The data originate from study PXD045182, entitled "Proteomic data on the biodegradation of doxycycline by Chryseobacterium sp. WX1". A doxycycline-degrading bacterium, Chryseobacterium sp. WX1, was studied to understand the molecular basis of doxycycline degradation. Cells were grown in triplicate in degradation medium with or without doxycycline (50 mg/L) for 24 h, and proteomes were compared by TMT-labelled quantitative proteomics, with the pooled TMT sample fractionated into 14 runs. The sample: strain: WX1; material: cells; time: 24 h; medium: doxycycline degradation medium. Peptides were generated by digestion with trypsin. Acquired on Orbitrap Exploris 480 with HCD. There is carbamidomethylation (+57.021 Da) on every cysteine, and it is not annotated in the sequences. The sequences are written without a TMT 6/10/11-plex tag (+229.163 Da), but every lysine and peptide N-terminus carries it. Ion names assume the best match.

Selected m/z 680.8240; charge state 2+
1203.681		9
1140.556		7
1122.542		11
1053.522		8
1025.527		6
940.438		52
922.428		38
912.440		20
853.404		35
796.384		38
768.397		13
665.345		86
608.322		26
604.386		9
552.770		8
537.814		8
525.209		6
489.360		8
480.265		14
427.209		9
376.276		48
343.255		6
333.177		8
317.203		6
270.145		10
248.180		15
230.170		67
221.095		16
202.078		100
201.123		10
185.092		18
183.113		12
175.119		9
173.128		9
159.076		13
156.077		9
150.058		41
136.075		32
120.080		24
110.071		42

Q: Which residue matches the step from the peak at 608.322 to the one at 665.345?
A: Peak-to-peak difference 57.023; matches glycine (G), residue mass 57.021.

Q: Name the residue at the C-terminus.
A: Methionine (M)

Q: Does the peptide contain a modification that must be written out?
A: The answer is no.

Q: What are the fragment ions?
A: 136.075: immonium Y, 150.058: y1, 159.076: int. SA, 173.128: int. SL-CO, 183.113: int. SL-H2O, 201.123: int. SL, 221.095: y2, 230.170: whole tag, 317.203: b1, 480.265: b2, 608.322: b3, 665.345: b4, 796.384: b5, 853.404: b6, 912.440: a7, 922.428: b7-H2O, 940.438: b7, 1025.527: a8, 1053.522: b8, 1122.542: b9-H2O, 1140.556: b9

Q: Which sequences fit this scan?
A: SYQGMGSLSAM - confident

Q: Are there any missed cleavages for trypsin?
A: Missed cleavages: none.

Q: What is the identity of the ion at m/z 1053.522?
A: The peak at m/z 1053.522 is the ion b8, which here means the first 8 residues (SYQGMGSL), charge 1+.

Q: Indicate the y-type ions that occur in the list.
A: y1 and y2.